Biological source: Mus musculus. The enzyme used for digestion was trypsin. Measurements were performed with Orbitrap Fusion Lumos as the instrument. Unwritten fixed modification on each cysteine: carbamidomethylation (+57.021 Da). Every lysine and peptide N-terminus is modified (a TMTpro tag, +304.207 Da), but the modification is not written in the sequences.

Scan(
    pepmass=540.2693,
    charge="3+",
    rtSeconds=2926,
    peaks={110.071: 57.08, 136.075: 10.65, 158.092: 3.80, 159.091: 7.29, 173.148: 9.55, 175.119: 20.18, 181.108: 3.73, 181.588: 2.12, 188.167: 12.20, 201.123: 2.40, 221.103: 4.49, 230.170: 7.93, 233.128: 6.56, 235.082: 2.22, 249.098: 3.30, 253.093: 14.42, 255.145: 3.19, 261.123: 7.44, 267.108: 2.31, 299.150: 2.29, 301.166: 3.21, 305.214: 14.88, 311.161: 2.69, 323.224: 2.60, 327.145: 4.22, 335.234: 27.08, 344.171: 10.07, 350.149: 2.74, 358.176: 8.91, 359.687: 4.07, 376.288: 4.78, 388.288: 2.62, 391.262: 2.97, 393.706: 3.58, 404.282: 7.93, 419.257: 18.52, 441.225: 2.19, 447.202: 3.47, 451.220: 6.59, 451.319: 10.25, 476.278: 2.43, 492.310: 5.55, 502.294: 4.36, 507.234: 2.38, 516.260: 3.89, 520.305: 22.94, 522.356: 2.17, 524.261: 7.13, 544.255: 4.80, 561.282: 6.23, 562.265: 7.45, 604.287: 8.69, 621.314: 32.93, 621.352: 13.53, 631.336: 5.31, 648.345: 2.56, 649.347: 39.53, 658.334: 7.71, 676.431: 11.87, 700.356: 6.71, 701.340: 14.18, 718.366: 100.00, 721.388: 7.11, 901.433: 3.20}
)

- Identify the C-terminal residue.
  R = arginine.

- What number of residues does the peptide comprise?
  Number of residues: 10.

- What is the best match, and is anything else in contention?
  NTEHDPPYWR - firm

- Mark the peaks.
  110.07 is imm(H); 136.08 is imm(Y); 158.09 is y_1-NH3; 159.09 is imm(W); 175.12 is y_1; 233.13 is int PY-CO; 249.10 is int EH-H2O; 253.09 is int HD; 261.12 is int PY; 267.11 is int EH; 305.21 is intact tag; 311.16 is y_4^2; 344.17 is y_2-NH3; 350.15 is int YW; 358.18 is int PPY; 359.69 is y_5^2; 391.26 is a_1; 393.71 is b_4^2; 419.26 is b_1; 447.20 is int PYW; 451.22 is b_5^2; 492.31 is a_2; 502.29 is b_2-H2O; 507.23 is y_3-NH3; 520.31 is b_2; 524.26 is y_3; 544.26 is int PPYW; 604.29 is y_4-NH3; 621.31 is y_4; 621.35 is a_3; 631.34 is b_3-H2O; 649.35 is b_3; 701.34 is y_5-NH3; 718.37 is y_5; 901.43 is b_5